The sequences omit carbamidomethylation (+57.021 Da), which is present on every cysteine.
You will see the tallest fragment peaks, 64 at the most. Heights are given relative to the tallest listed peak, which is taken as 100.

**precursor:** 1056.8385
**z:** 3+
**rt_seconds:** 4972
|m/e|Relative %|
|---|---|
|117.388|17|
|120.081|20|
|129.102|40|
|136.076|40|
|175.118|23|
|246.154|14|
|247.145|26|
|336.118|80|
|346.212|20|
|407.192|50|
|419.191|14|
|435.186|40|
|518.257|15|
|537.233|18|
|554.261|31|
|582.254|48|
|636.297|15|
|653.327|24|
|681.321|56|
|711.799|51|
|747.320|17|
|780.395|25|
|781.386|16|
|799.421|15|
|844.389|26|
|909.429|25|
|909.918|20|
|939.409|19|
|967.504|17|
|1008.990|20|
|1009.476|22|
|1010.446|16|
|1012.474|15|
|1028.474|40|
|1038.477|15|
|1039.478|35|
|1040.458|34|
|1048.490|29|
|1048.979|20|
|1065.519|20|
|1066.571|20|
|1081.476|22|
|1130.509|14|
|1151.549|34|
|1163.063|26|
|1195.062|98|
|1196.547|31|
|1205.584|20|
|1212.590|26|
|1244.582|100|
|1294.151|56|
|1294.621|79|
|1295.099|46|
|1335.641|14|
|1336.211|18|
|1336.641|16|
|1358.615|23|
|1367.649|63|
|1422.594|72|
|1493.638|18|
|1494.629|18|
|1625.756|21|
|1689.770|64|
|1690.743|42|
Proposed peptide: YGDVFVVSGDLAQKPVAPEDAAMM[Oxidation]QSAEAR
Certainty: medium
Competing matches: YGDVFVVSGDLAQKPVAPEDAAM[Oxidation]MQSAEAR, very low
Same sequence; the site is what is uncertain.
Precursor neutral mass: 3167.494 Da
Interpreted peaks for the leading candidate: 1244.582 = y24++ | 1195.062 = y23++ | 336.118 = b3 | 1422.594 = y13 | 1689.770 = y16 | 1367.649 = y26++ | 681.321 = b6 | 1294.151 = y25++ | 711.799 = y13++ | 407.192 = a4 | 582.254 = b5 | 435.186 = b4 | 136.076 = immonium Y | 1039.478 = b10 | 1151.549 = y22++ | 554.261 = a5 | 1212.590 = y24-CH4SO++ | 247.145 = internal VF | 1163.063 = y23-CH4SO++ | 909.429 = y17++ | 780.395 = b7 | 653.327 = a6 | 175.118 = y1 | 1081.476 = y10 | 1625.756 = y16-CH4SO | 1205.584 = b12-H2O | 346.212 = internal VFV | 1065.519 = y20++ | 120.081 = immonium F | 1008.990 = y19++ | 939.409 = y8 | 1494.629 = y14 13C | 1493.638 = y14 | 747.320 = y14++ | 1010.446 = y9 | 419.191 = internal GDVF | 246.154 = y2

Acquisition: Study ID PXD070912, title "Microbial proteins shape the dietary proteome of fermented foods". Recorded for this sample: material: tempeh; extract: SDS lysate, S-Trap tryptic peptides. Proteins were proteolysed with trypsin. The instrument was Orbitrap Exploris 480, and the fragmentation method was HCD.